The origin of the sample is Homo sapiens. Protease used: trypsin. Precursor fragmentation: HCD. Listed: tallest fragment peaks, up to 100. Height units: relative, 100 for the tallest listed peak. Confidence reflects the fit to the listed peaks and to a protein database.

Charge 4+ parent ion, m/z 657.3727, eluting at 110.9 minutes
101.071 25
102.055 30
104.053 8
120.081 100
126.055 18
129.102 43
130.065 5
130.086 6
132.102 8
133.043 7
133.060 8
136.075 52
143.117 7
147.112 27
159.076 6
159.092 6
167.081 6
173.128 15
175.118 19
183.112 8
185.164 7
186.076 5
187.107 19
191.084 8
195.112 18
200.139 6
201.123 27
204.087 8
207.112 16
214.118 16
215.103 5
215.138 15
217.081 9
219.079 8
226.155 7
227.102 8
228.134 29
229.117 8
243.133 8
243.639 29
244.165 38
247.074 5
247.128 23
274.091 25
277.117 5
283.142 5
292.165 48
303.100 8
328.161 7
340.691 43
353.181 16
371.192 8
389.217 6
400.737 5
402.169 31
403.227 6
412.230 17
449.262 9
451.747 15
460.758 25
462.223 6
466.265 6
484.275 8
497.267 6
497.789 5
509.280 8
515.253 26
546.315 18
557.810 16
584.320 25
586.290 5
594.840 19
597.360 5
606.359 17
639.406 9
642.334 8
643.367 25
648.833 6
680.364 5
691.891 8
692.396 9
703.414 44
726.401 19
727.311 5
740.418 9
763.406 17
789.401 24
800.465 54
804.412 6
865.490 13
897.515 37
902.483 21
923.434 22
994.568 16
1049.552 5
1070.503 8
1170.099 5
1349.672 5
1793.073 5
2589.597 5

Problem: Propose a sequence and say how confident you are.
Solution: GAVPTATIIEPPPPPPPPPPPPPPAPK
Estimated probability: 99%
Lower-ranked matches: nothing close

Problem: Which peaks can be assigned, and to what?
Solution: a2 (101.071), immonium E (102.055), y1-H2O (129.102), y1-NH3 (130.086), y1 (147.112), a3 (200.139), y2-H2O (226.155), b3 (228.134), y2 (244.165), int(PPP) (292.165), int(PTAT) (371.192), int(PPPP) (389.217), y8 2+ (400.737), y9 2+ (449.262), int(PTATI) (484.275), b6 (497.267), y10 2+ (497.789), y11 2+ (546.315), y12 2+ (594.840), int(PTATII) (597.360), y6 (606.359), y13 2+ (643.367), y14 2+ (691.891), y14 2+ 13C (692.396), y7 (703.414), y15 2+ (740.418), y8 (800.465), y9 (897.515), y10 (994.568)

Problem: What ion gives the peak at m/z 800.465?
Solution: The signal at m/z 800.465 corresponds to y8, namely the last 8 residues (PPPPPAPK), charge 1+.

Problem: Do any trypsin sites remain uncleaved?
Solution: No site was missed.

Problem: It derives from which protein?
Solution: Formin-binding protein 4 (FNBP4, Q8N3X1), residues 895 to 921.